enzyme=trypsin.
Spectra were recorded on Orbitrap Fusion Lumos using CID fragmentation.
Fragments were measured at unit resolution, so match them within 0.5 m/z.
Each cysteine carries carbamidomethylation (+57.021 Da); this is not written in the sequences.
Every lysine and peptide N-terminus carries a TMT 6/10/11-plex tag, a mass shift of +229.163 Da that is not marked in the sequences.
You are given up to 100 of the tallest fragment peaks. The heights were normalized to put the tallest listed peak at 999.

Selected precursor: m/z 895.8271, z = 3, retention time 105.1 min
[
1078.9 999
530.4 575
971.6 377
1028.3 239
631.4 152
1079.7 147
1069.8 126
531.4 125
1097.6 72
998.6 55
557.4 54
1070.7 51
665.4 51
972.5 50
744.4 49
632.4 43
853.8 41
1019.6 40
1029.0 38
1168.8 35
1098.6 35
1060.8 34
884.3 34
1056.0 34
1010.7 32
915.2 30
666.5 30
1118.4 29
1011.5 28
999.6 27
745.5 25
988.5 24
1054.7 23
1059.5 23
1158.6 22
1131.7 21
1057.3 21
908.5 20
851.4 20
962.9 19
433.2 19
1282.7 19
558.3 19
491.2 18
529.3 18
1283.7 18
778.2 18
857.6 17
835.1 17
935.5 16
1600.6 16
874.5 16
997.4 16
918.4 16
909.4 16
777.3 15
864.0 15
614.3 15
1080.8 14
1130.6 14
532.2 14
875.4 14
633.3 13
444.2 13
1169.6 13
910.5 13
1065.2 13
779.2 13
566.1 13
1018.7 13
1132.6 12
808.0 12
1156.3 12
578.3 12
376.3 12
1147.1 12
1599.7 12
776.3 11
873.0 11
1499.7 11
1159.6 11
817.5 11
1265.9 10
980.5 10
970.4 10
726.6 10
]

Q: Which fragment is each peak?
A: 530.4: y3; 531.4: y3 13C; 557.4: b3; 558.3: b3 13C; 631.4: y4; 632.4: y4 13C; 744.4: y5; 745.5: y5 13C; 915.2: b16(2+); 971.6: b17(2+); 998.6: b8; 999.6: b8 13C; 1028.3: b18(2+); 1054.7: y8-18; 1069.8: b19-18(2+) or a9; 1078.9: b19(2+); 1097.6: b9; 1098.6: b9 13C; 1168.8: b10; 1169.6: b10 13C

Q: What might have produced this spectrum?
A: DVLGPSTVVANSDESQLLTPGK (0.99)

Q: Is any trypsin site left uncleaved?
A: No missed sites.

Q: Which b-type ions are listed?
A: b3, b8, b9, b10, b16, b17, b18 and b19.

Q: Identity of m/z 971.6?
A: For m/z 971.6, the assignment is b17(2+): the first 17 residues (DVLGPSTVVANSDESQL), charge 2+.

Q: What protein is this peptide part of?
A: Oxysterol-binding protein-related protein 8 (OSBPL8, Q9BZF1), residues 21 to 42.